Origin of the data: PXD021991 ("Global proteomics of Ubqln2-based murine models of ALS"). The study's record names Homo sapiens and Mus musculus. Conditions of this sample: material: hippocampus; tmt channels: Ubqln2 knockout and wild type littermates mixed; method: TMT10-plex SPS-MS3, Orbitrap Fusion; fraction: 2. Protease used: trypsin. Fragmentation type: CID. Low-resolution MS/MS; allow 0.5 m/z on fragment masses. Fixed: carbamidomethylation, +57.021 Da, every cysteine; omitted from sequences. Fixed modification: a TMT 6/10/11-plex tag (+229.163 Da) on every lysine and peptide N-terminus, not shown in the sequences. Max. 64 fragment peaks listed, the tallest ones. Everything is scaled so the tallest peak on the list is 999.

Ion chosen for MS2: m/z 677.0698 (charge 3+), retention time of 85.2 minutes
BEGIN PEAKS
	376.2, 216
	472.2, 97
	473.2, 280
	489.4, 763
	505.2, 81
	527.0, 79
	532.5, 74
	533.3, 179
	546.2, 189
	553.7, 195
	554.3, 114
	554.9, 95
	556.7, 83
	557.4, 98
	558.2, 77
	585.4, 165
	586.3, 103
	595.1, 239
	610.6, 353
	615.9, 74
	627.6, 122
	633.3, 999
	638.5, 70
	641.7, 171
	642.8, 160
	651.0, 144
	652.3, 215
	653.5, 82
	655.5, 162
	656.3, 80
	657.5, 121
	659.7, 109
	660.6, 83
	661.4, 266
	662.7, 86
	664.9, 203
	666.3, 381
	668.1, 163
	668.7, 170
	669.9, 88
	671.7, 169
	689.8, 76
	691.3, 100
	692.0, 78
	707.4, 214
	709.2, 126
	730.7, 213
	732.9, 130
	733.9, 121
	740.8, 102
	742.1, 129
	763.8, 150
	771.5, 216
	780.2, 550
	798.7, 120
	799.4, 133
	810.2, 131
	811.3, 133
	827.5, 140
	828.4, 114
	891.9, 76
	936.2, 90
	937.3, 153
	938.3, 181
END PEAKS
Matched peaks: 489.4 -> y2, 610.6 -> b6(2+), 376.2 -> y1, 553.7 -> b5(2+), 546.2 -> y3, 827.5 -> b10(2+), 709.2 -> y4, 527.0 -> y7(2+)
Possible identities:
1) KFQDEITYGLK (0.99)
Modified residues: only the fixed ones
Precursor mass error: +0.6 ppm
Bond coverage: 7 of 10
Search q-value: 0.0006
Precursor neutral mass: 2028.188 Da
Stretches of unproven order: K1-D4